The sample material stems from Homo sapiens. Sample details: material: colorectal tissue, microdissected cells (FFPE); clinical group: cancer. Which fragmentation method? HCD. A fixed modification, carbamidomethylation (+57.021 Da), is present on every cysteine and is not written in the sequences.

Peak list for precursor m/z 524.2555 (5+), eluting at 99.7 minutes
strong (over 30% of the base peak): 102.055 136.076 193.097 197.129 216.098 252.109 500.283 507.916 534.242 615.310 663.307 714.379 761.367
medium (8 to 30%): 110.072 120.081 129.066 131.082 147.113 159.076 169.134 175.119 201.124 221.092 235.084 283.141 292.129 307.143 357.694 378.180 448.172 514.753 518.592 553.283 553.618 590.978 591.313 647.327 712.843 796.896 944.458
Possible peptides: {"NHPGQISAGYAPVLDCHTAHIACK": "90%"}
Elemental formula: C112H173N35O34S2
Calculated mass: 2616.2326 Da
Explained intensity: 64%
Source protein: Elongation factor 1-alpha 1 (EEF1A1, P68104)
Position in protein: 348-371
Residues the ladder does not order: N1-H2, P3-Q5, S7-A11, L14-I21
Peaks accounted for: 147.113 [y1], 307.143 [y2], 378.180 [y3], 663.307 [y11^2], 712.843 [y12^2], 761.367 [y13^2], 507.916 [y13^3], 252.109 [b2], 534.242 [b5], 647.327 [b6], 235.084 [b2-NH3], 129.066 [int(AG)], 131.082 [int(SA-CO)], 159.076 [int(SA)], 169.134 [int(PV-CO)], 193.097 [int(GY-CO)], 197.129 [int(PV)], 201.124 [int(IS)], 216.098 [int(SAG)], 221.092 [int(GY)], 283.141 [int(PGQ)], 292.129 [int(AGY)], 110.072 [imm(H)], 136.076 [imm(Y)]